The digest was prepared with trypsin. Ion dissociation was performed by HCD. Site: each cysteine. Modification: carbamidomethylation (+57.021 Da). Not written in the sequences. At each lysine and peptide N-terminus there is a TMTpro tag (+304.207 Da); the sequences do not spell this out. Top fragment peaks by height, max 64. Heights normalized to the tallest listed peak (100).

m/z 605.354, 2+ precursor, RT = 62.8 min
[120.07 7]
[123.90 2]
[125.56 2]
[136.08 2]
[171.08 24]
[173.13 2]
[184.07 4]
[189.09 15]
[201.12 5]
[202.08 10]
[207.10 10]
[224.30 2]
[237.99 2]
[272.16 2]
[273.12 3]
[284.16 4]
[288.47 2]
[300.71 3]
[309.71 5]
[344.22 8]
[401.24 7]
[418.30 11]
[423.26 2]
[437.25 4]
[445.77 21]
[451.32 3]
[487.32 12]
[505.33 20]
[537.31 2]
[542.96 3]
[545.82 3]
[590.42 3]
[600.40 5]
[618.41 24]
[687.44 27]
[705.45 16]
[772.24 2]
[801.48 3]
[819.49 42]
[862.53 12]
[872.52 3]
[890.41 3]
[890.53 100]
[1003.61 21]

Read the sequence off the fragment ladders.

The neutral mass calculated from the precursor m/z 605.354 and charge 2+ is 1208.693 Da.

Take a proton (1.007) as the start and read the b series from the N-terminus:
b1 418.30: +417.29 = L/I with the terminal +304.21
b2 505.33: +87.03 = S
b3 618.41: +113.08 = L/I
b4 705.45: +87.04 = S
b5 819.49: +114.04 = N
b6 890.53: +71.04 = A
b7 1003.61: +113.08 = L/I
Delta (MH+ - H2O - last b): 188.08 = a gap that fits G + M, or S + T (order open)

Putting the steps together: LSLSNAL(188.08 Da). This is not a full sequence. Leu and Ile weigh the same, so both are written L.

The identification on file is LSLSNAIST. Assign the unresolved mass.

188.08 = ST (calculated 188.080)
Whole peptide: calculated 1208.694 Da, measured 1208.693.

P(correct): 99%
Marked peaks: 890.53: b6; 819.49: b5; 687.44: b4-H2O; 618.41: b3; 1003.61: b7; 505.33: b2; 705.45: b4; 189.09: y2-H2O; 862.53: a6; 487.32: b2-H2O; 418.30: b1; 202.08: int(SN); 207.10: y2; 120.07: y1; 201.12: int(SL); 600.40: b3-H2O; 184.07: int(SN-H2O); 273.12: int(SNA); 872.52: b6-H2O; 801.48: b5-H2O; 590.42: a3; 272.16: int(AIS); 173.13: int(SL-CO)